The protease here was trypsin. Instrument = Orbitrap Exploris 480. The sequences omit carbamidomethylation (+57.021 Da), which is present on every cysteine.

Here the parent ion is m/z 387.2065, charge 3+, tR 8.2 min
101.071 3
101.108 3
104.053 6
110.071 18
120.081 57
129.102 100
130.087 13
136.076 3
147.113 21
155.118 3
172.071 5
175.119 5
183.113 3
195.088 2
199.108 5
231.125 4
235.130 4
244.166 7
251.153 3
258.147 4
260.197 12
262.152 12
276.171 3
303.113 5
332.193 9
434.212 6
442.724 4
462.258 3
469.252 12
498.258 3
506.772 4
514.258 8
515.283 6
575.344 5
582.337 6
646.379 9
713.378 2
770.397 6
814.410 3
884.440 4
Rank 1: FKNGMLHGQK
Confidence: near certain, 99%
Molecular formula: C51H82N16O13S
Calculated mass: 1158.5968 Da
Bonds covered: 8 of 9
Peak annotations:
| m/z | ion |
|---|---|
| 101.071 | immonium Q |
| 101.108 | immonium K |
| 104.053 | immonium M |
| 110.071 | immonium H |
| 120.081 | immonium F |
| 129.102 | y1-H2O+ |
| 130.087 | y1-NH3+ |
| 147.113 | y1+ |
| 172.071 | NG internal |
| 195.088 | HG internal |
| 235.130 | y4++ |
| 251.153 | LH internal |
| 258.147 | y2-NH3+ |
| 276.171 | b2+ |
| 303.113 | NGM internal |
| 332.193 | y3+ |
| 442.724 | y8++ |
| 469.252 | y4+ |
| 498.258 | y9-NH3++ |
| 506.772 | y9++ |
| 582.337 | y5+ |
| 713.378 | y6+ |
| 770.397 | y7+ |
| 884.440 | y8+ |